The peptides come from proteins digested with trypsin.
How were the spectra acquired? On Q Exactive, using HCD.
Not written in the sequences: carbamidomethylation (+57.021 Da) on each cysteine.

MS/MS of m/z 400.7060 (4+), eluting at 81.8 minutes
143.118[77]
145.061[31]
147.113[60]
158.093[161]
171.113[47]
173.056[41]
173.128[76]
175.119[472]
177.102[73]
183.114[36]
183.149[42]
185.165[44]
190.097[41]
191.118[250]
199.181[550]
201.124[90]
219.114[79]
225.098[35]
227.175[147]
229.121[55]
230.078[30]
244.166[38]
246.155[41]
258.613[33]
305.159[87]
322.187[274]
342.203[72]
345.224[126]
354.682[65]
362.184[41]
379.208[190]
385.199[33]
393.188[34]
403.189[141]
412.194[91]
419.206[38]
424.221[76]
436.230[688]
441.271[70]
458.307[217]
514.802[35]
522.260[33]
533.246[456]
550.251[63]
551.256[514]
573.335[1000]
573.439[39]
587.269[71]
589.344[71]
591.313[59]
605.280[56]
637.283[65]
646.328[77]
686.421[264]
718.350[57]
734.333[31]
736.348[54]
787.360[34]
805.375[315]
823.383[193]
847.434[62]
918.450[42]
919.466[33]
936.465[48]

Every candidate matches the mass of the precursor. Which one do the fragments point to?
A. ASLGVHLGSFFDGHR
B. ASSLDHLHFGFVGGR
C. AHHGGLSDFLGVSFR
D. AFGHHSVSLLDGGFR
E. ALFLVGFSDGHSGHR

D

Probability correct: 99%
Labelled peaks: int(DG-CO) 145.06; y1-NH3 158.09; int(DG) 173.06; int(SL-CO) 173.13; y1 175.12; int(SL-H2O) 183.11; a2 191.12; int(LL-CO) 199.18; int(SL) 201.12; b2 219.11; int(HS) 225.10; int(LL) 227.18; int(DGG) 230.08; y2-NH3 305.16; y2 322.19; int(LLD) 342.20; y3-NH3 362.18; y3 379.21; b8-H2O++ 403.19; b8++ 412.19; y4-NH3 419.21; y8-NH3++ 424.22; y4 436.23; a5 522.26; y5-H2O 533.25; b5 550.25; y5 551.26; b6 637.28; y6-H2O 646.33; b7 736.35; b8-H2O 805.38; b8 823.38; y8-NH3 847.43; b9-H2O 918.45; b9 936.47